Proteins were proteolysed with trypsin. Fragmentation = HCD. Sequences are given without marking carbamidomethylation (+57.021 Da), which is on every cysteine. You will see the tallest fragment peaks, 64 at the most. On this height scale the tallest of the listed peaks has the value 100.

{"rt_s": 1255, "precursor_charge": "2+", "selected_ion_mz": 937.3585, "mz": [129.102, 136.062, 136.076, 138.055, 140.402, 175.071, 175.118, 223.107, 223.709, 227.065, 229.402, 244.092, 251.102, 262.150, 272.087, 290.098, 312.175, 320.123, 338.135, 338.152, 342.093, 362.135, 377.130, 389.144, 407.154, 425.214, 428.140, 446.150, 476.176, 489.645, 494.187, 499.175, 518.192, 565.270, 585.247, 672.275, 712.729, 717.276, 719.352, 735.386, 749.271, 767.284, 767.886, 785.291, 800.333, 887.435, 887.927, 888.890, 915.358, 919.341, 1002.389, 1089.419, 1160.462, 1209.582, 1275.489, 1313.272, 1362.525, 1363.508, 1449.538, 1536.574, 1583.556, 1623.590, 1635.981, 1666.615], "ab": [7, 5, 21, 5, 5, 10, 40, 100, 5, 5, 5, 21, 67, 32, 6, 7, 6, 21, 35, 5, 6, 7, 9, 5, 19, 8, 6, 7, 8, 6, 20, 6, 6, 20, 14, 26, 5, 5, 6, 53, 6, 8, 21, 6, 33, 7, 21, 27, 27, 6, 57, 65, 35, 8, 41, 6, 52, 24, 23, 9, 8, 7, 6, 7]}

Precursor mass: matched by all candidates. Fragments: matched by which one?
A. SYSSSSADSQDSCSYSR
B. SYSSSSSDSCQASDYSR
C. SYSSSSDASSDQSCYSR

Answer: C
For the b and y ions, the match counts are 14 for A, 10 for B and 18 for C.

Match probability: 0.99
Labelled peaks:
| m/z | ion |
|---|---|
| 223.107 | a2 |
| 251.102 | b2 |
| 1089.419 | y9 |
| 1002.389 | y8 |
| 1362.525 | y12 |
| 1275.489 | y11 |
| 175.118 | y1 |
| 338.135 | b3 |
| 1160.462 | y10 |
| 800.333 | y6 |
| 262.150 | y2 |
| 915.358 | y7 |
| 672.275 | y5 |
| 1449.538 | y13 |
| 244.092 | DQ internal |
| 320.123 | b3-H2O |
| 136.076 | immonium Y |
| 494.187 | b5-H2O |
| 407.154 | b4-H2O |
| 585.247 | y4 |
| 175.071 | SS internal |
| 1536.574 | y14 |
| 377.130 | SSSD internal |
| 425.214 | y3 |
| 767.284 | b8-H2O |
| 1623.590 | y15 |
| 290.098 | SSD internal |
| 272.087 | SSD-H2O internal |
| 785.291 | b8 |